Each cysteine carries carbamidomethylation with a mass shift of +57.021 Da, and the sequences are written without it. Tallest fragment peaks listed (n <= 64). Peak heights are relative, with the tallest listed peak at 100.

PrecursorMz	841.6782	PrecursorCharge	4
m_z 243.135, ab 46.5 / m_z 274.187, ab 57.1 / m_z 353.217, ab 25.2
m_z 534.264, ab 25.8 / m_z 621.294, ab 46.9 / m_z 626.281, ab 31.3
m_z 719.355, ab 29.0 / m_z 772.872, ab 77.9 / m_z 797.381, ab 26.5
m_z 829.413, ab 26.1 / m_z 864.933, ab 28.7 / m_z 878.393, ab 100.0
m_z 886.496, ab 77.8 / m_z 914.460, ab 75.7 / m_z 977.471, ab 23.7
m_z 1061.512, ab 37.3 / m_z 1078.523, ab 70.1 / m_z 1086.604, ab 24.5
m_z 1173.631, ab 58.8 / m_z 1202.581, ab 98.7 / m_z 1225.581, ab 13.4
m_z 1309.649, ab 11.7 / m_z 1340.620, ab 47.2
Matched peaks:
mz,ion
719.355,b12²⁺
772.872,y14²⁺
797.381,b7
829.413,y15²⁺
864.933,y16²⁺
914.460,y17²⁺
1202.581,y11
1309.649,b11
Candidate sequences: {"ALYTQGYRQDLQVVAINDLGDSTM(+15.99)NAHLLK": "probable"}
Modified residues: oxidation on M24; Theoretical neutral mass: 3362.6929 Da; Error: -2.7 ppm; Share of listed intensity explained: 35%; Bonds covered: 8 of 29; Protein: Glyceraldehyde-3-phosphate dehydrogenase (gapA, Q88P44); Protein positions: 20-49; Protein's organism: Pseudomonas putida; Measured neutral mass: 3362.684 Da; Order taken from the database: A1-Y7, R8-L11, N17-L19, G20-K30

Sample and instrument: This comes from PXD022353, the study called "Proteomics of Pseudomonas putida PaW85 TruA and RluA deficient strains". Sample: Pseudomonas putida KT2440. Conditions of this sample: strain: PaW85 (KT2440 isogenic); material: whole cells; genotype: truA deletion; medium: M9 glucose + casamino acids; time: mid-log phase. Digestion enzyme: trypsin. Recorded on LTQ Orbitrap XL.